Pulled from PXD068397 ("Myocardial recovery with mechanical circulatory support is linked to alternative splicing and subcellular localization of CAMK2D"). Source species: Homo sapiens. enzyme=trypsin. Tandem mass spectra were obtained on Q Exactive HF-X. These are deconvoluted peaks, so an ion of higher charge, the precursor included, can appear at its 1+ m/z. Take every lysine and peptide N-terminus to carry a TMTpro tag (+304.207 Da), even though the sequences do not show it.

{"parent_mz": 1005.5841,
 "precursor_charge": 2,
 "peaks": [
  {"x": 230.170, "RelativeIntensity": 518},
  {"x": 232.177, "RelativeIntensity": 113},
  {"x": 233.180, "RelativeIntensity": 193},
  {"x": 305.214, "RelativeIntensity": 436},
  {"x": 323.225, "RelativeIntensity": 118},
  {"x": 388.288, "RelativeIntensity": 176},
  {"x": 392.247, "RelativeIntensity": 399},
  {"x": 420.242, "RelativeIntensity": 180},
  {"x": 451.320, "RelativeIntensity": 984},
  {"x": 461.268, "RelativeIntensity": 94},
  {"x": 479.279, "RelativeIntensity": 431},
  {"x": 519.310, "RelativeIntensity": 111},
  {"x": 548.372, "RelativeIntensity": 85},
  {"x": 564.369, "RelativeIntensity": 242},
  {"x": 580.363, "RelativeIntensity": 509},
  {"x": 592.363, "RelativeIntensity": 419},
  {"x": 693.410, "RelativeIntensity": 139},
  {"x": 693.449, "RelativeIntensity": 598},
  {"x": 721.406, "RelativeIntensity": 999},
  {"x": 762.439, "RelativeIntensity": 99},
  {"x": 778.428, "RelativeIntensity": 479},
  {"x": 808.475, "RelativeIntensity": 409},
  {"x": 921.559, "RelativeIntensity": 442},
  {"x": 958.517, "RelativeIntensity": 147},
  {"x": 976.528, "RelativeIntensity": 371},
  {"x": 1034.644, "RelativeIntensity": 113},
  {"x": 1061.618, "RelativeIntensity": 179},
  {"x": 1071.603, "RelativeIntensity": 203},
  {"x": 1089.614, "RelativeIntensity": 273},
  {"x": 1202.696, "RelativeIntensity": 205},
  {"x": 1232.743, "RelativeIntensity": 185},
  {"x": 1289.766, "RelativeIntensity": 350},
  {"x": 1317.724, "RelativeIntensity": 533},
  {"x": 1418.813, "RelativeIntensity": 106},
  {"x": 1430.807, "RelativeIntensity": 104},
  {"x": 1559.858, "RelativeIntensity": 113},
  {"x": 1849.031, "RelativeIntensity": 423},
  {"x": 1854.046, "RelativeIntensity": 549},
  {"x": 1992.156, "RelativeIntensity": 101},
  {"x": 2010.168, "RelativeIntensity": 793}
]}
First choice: SSLEGPTILDIEK
Est. probability: 99%
Modified residues: only the fixed ones; Calculated mass: 2009.1542 Da; Mass error: -0.3 ppm; Intensity explained: 79%; Bond coverage: 11 of 12; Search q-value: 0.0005; Source protein: Cytoplasmic FMR1-interacting protein 1 (CYFIP1, Q7L576); Observed mass: 2009.154 Da; Residues whose order the peaks leave open: P6-T7
Ions assigned:
305.214 → whole tag
392.247 → b1
451.320 → y1
461.268 → b2-H2O
479.279 → b2
564.369 → a3
580.363 → y2
592.363 → b3
693.410 → a4
693.449 → y3
721.406 → b4
778.428 → b5
808.475 → y4
921.559 → y5
958.517 → b7-H2O
976.528 → b7
1034.644 → y6
1061.618 → a8
1071.603 → b8-H2O
1089.614 → b8
1202.696 → b9
1232.743 → y8
1289.766 → y9
1317.724 → b10
1418.813 → y10
1430.807 → b11
1559.858 → b12
2010.168 → precursor